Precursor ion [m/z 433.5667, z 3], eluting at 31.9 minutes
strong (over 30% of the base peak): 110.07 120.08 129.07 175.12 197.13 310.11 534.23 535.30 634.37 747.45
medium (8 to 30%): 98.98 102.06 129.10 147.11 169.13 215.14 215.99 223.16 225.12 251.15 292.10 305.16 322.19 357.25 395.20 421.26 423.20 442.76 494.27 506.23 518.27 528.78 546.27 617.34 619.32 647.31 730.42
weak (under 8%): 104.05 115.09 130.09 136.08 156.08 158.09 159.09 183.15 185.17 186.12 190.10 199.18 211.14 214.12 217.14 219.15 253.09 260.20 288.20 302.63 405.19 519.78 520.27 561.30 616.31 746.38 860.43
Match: EIGDHLVNVFR - 99%
Elemental formula: C58H91N17O17 | Calculated mass: 1297.6779 Da | Intensity explained: 60% | Bond coverage: 8 of 10 | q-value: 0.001 | Protein match: Filamin (EmuJ_000716400, A0A068YBP2) | Protein positions: 1940-1950 | Protein's organism: Echinococcus multilocularis | Residues the ladder does not order: E1-I2, G3-D4
Fragment matches: 175.12 (y1); 322.19 (y2); 421.26 (y3); 535.30 (y4); 634.37 (y5); 747.45 (y6); 442.76 (y7^2); 528.78 (y9^2); 158.09 (y1-NH3); 305.16 (y2-NH3); 518.27 (y4-NH3); 617.34 (y5-NH3); 730.42 (y6-NH3); 519.78 (y9-H2O^2); 520.27 (y9-NH3^2); 225.12 (b2-H2O); 534.23 (b5-H2O); 647.31 (b6-H2O); 746.38 (b7-H2O); 860.43 (b8-H2O); 102.06 (a1); 215.14 (a2); 186.12 (internal VN-CO); 214.12 (internal VN); 223.16 (internal HL-CO); 251.15 (internal HL); 253.09 (internal DH); 310.11 (internal GDH); 423.20 (internal IGDH); 110.07 (H immonium); 120.08 (F immonium)

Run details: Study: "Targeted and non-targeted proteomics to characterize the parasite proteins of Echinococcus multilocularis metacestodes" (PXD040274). The sample material stems from Echinococcus multilocularis. Conditions of this sample: material: metacestode vesicle tissue; method: nanoLC C18, Q Exactive, data-dependent label-free. Proteins were subjected to digestion with trypsin. Frag. method: HCD.